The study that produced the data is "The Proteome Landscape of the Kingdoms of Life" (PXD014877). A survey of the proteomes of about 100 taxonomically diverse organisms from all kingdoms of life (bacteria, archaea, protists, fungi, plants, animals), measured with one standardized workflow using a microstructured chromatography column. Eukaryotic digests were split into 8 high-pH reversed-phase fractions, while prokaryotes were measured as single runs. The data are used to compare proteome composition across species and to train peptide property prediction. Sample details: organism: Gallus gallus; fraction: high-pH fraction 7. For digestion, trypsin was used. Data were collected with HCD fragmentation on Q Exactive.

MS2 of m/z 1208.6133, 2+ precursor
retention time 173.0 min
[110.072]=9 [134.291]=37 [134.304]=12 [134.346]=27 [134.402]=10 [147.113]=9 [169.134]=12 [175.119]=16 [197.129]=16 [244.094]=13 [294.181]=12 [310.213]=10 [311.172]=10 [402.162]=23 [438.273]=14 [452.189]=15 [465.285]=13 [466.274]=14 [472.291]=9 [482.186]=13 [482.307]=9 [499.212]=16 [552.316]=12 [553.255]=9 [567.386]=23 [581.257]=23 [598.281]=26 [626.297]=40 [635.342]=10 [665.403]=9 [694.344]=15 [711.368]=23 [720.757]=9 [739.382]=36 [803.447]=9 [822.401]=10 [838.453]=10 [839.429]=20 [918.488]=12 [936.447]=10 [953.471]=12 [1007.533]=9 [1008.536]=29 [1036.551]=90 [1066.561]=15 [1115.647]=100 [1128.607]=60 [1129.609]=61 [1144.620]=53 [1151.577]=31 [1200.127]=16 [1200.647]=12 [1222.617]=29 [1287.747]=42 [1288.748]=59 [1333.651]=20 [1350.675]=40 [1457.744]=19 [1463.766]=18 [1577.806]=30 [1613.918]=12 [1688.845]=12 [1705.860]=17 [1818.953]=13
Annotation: 147.113 y1 +K | 294.181 y2 +F | 626.297 y5 +C(cam)TA | 739.382 y6 +I | 838.453 y7 +V | 1036.551 y9 +PT | 1151.577 y10 +D | 1222.617 y11 +A | 1350.675 y12 +Q | 1463.766 y13 +I | 1577.806 y14 +N | 1705.860 y15 +Q | 1818.953 y16 +L | 402.162 b4 | 499.212 b5 +P | 598.281 b6 +V | 711.368 b7 +L | 839.429 b8 +Q | 953.471 b9 +N | 1066.561 b10 +I | 1333.651 y12-NH3 | 1688.845 y15-NH3 | 482.186 b5-NH3 | 581.257 b6-NH3 | 694.344 b7-NH3 | 822.401 b8-NH3 | 936.447 b9-NH3 | 169.134 int. PV-CO | 197.129 int. PV | 244.094 int. EN | 310.213 int. PVL | 311.172 int. NPV | 438.273 int. PVLQ | 552.316 int. PVLQN | 665.403 int. PVLQNI
Ranked matches:
1. ASENPVLQNIQADPTVIC(cam)TAFK (0.99)
Elemental formula: C105H170N28O35S; Monoisotopic mass: 2415.2104 Da; Share of listed intensity explained: 50%; Bond coverage: 15 of 21; Protein match: peptidylprolyl isomerase (PPWD1, F1NAJ2)